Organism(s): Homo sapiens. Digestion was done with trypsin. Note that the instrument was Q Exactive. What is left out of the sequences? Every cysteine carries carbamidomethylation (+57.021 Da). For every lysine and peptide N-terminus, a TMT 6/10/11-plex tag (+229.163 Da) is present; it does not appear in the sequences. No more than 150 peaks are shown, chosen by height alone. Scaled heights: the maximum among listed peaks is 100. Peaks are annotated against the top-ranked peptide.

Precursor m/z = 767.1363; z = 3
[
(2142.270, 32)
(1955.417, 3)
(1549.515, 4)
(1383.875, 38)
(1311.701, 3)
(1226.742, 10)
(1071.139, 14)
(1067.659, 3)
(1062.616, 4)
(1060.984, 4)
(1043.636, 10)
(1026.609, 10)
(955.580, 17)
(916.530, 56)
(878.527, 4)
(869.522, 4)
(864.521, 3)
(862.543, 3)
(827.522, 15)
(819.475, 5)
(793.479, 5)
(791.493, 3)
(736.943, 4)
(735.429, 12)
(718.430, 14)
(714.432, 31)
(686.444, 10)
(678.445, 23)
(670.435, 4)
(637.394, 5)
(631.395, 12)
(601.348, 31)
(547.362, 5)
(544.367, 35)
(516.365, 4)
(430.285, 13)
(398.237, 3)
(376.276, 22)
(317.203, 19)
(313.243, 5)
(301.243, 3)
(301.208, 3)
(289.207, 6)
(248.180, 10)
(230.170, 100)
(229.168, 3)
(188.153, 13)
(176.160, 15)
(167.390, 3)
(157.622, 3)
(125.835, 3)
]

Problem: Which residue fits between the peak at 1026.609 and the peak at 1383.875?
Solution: The interval measures 357.266 and matches lysine (K) with a TMT 6/10/11-plex tag, residue mass 357.258.

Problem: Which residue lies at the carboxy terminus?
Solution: Lysine, symbol K.

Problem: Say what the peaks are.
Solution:
m/z 230.170: whole tag
m/z 289.207: a1
m/z 317.203: b1
m/z 376.276: y1
m/z 398.237: int(LGNI)
m/z 430.285: b2
m/z 544.367: y3
m/z 601.348: b4
m/z 631.395: y4
m/z 637.394: y8++
m/z 686.444: a5
m/z 714.432: b5
m/z 718.430: y5
m/z 736.943: y10++
m/z 791.493: b11++
m/z 793.479: y11++
m/z 819.475: y6
m/z 827.522: b6
m/z 869.522: b13-H2O++
m/z 878.527: b13++
m/z 916.530: y7
m/z 955.580: b7
m/z 1026.609: b8
m/z 1383.875: b9

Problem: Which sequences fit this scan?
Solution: SLGNILQAKPTSSPAK
Probability correct: 0.99

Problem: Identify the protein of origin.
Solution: Treacle protein (TCOF1, Q13428), residues 571 to 586.

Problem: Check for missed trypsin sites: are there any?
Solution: No site was missed.

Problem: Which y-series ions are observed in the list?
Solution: y1, y3, y4, y5, y6, y7, y8, y10 and y11.

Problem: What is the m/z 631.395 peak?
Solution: The peak at m/z 631.395 is the ion y4, which here means the last 4 residues (SPAK), charge 1+.